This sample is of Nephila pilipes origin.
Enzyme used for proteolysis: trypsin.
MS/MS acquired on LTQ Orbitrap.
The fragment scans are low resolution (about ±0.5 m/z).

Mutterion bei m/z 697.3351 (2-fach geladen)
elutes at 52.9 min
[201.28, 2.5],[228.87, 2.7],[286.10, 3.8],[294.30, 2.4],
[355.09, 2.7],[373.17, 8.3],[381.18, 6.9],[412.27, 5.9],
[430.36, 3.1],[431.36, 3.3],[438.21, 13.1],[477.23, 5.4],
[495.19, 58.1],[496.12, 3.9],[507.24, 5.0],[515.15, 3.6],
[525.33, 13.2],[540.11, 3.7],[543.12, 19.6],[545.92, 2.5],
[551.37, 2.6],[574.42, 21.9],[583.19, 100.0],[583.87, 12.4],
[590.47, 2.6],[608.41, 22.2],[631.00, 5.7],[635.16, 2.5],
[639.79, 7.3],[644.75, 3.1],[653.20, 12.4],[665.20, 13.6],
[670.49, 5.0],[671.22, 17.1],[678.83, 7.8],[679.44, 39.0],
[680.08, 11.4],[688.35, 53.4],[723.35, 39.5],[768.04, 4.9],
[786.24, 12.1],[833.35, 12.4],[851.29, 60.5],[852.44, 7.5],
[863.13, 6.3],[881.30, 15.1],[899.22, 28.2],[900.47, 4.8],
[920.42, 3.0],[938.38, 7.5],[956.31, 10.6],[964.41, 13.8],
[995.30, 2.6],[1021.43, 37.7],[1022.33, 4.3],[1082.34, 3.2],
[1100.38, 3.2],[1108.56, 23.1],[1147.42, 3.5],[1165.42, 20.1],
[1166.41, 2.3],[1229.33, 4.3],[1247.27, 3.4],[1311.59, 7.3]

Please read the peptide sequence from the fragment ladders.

For the precursor at m/z 697.3351 in charge state 2+, the neutral mass is 1392.656 Da.

y ions, from the C-terminus, starting at water plus a proton (19.018):
y? 381.18: +362.16 = a gap of unknown composition
y? 438.21: +57.03 = G
y? 495.19: +56.98 = G
y? 608.41: +113.22 = L/I
y? 723.35: +114.94 = D
y? 851.29: +127.94 = K/Q
y? 964.41: +113.12 = L/I
y? 1021.43: +57.02 = G
y? 1108.56: +87.13 = S
y? 1165.42: +56.86 = G
Intact peptide (MH+) less the final y ion: 228.24 = a gap that fits D + L/I, or E + V, or M + P, or N + N (order open)

Take a proton (1.007) as the start and read the b series from the N-terminus:
b2 228.87: +227.86 = a gap that fits D + L/I, or E + V, or M + P, or N + N (order open)
b3 286.10: +57.23 = G
b4 373.17: +87.07 = S
b6 543.12: +169.95 = a gap that fits A + V, or G + L/I (order open)
b7 671.22: +128.10 = K/Q
b8 786.24: +115.02 = D
b9 899.22: +112.98 = L/I
b10 956.31: +57.09 = G
b12 1100.38: +144.07 = a gap that fits G + S (order open)
Spacing between the final b ion and MH+ minus water: 275.27 = a gap that fits C(+57.02) + D, or F + K/Q, or K/Q + M(+15.99) (order open)

From b 1100.38, y 381.18 and the neutral mass: 86.89 = S

Reading, N- to C-terminus: <gap 227.86>GSGL(K/Q)DLGGS<gap 275.27> (unresolved stretches are given as masses). Any L could be I.

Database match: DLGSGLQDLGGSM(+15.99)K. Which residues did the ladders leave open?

- DL: calculated 228.111, observed 227.86
- M(+15.99)K: calculated 275.130, observed 275.27
Peptide mass: 1392.655 Da (calculated).

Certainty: 99%
Annotation: b2 (228.87) | b3 (286.10) | b4-H2O (355.09) | b4 (373.17) | y3 (381.18) | b5-H2O (412.27) | y4 (438.21) | y5-H2O (477.23) | y5 (495.19) | y5 13C (496.12) | a6 (515.15) | b6-H2O (525.33) | b6 (543.12) | y12-H2O++ (574.42) | y12++ (583.19) | y6 (608.41) | y13++ (639.79) | b7-H2O (653.20) | b7 (671.22) | precursor-H2O++ (688.35) | y7 (723.35) | b8 (786.24) | y8-H2O (833.35) | y8 (851.29) | y8 13C (852.44) | b9-H2O (881.30) | b9 (899.22) | b10-H2O (938.38) | b10 (956.31) | y9 (964.41) | b11-H2O (995.30) | y10 (1021.43) | y10 13C (1022.33) | b12-H2O (1082.34) | b12 (1100.38) | y11 (1108.56) | y12-H2O (1147.42) | y12 (1165.42) | y12 13C (1166.41) | b13-H2O (1229.33)